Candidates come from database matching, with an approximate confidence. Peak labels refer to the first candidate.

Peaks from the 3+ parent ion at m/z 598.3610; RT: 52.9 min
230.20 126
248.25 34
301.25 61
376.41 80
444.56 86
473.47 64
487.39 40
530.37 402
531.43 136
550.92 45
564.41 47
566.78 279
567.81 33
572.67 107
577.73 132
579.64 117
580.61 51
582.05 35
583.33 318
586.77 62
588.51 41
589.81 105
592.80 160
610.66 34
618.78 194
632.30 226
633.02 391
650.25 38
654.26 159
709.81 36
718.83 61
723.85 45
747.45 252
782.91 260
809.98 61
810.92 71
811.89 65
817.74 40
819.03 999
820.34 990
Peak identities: y1 +K(+229.16) at 376.41; y3 +PG at 530.37; y4++ +K(+229.16) at 444.56; y6++ +QQ at 572.67; y7++ +Y at 654.26; b1 +(+229.16)-A at 301.25; b2 +W at 487.39; b3 +Y at 650.25; b3-H2O or b6++ at 632.30; p-H2O+++ at 592.80; y3 isotope at 531.43
ID: (+229.16)-AWYQQK(+229.16)PGK(+229.16)
Confidence: very strong, 99%
Mods: a TMT 6/10/11-plex tag on the N-terminus, a TMT 6/10/11-plex tag on K6 and a TMT 6/10/11-plex tag on K9
Calculated mass: 1792.0604 Da
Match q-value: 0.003
Neutral mass: 1792.061 Da
Peptide ends: one end was not made by the enzyme

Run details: Sample from Homo sapiens. Recorded for this sample: material: bronchoalveolar lavage fluid supernatant; mixed groups: active TB pretreatment and end of treatment in one TMT set; extract: albumin and IgG depleted, C18 StageTip fractionated peptides; fraction: fraction 9. Enzymatic digestion was performed using trypsin. The measurements used Orbitrap Fusion Lumos as the mass spectrometer and CID for fragmentation. Expect fragment mass errors of up to 0.5 m/z.